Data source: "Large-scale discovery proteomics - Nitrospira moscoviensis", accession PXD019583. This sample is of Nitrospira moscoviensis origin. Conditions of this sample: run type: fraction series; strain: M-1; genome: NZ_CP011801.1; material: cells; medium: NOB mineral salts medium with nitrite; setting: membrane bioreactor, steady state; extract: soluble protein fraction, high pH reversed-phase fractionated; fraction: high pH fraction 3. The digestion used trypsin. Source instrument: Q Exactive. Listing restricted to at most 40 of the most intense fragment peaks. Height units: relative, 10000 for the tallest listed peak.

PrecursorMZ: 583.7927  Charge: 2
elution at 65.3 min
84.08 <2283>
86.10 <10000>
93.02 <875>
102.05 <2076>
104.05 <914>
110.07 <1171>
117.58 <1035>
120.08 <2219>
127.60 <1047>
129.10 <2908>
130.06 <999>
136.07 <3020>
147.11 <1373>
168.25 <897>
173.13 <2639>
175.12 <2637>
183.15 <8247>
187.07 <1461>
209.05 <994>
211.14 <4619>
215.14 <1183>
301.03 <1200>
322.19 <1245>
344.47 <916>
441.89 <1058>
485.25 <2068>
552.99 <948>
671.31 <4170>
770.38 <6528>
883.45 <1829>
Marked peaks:
y1 +R: 175.12
y3 +FY: 485.25
y5 +AD: 671.31
y6 +V: 770.38
y7 +L: 883.45
b2 +AD: 187.07
PL-CO internal: 183.15
PL internal: 211.14
imm(L/I): 86.10
imm(F): 120.08
imm(Y): 136.07
Best candidate: ADPLVADFYR
Confidence: very strong, 99%
Other possibilities: none close
PTMs: none
Chemical formula: C54H79N13O16
Monoisotopic mass: 1165.5768 Da
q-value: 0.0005
Protein match: GTPase Der (der, A0A0K2GJ36)
Taxon: Nitrospira moscoviensis
Neutral mass: 1165.571 Da